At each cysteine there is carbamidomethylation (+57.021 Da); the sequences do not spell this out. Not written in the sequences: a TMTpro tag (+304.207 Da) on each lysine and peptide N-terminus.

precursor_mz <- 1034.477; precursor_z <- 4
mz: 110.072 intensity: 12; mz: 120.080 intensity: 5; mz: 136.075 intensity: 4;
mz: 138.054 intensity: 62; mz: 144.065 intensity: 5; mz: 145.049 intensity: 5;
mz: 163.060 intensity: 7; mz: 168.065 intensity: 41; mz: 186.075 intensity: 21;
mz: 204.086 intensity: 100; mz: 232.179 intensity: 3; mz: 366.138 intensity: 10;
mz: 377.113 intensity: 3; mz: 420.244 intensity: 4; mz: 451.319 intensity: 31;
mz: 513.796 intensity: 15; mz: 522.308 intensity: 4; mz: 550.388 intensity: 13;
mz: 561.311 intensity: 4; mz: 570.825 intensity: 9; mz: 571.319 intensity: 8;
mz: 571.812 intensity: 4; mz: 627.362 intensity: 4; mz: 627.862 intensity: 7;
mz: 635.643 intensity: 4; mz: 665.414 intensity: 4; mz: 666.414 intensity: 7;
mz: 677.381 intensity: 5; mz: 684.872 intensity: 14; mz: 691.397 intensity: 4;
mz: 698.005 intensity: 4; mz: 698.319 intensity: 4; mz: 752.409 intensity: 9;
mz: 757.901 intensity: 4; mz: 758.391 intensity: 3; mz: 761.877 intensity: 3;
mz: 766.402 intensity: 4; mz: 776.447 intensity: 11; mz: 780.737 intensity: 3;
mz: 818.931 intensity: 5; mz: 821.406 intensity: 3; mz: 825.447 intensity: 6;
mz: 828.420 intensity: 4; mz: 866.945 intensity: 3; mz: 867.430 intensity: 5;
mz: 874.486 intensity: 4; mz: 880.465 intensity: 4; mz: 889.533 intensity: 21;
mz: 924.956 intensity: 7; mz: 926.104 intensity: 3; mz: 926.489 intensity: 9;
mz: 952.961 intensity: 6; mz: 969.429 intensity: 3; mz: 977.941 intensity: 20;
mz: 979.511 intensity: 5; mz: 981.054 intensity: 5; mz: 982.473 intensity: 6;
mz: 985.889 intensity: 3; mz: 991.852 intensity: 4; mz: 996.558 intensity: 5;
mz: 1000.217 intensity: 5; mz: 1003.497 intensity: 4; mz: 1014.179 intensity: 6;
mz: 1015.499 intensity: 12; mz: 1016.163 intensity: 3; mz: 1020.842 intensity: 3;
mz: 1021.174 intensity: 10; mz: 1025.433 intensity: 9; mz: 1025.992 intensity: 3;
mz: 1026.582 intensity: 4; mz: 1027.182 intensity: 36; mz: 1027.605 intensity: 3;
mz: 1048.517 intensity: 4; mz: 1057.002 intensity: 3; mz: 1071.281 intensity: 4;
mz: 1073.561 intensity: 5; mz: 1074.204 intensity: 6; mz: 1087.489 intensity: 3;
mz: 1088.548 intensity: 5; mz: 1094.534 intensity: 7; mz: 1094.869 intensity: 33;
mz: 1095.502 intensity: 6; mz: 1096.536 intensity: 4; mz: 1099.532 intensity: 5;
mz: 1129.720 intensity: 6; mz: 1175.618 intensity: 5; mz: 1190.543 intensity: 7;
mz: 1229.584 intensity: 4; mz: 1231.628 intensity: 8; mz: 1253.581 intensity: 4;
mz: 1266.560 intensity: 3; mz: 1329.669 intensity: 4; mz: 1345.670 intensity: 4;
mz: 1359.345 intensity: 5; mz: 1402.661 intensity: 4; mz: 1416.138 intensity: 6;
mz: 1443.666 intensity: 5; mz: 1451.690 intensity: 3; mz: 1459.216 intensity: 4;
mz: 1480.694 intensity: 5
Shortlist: not identified
Neutral mass: 4133.879 Da

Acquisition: Taxonomy: Homo sapiens. Sample conditions: run type: fraction series; material: spinal cord tissue; extract: high-pH reversed-phase peptide fraction; fraction: 57. The protease used was trypsin. The measurements used Orbitrap Astral as the mass spectrometer and HCD for fragmentation.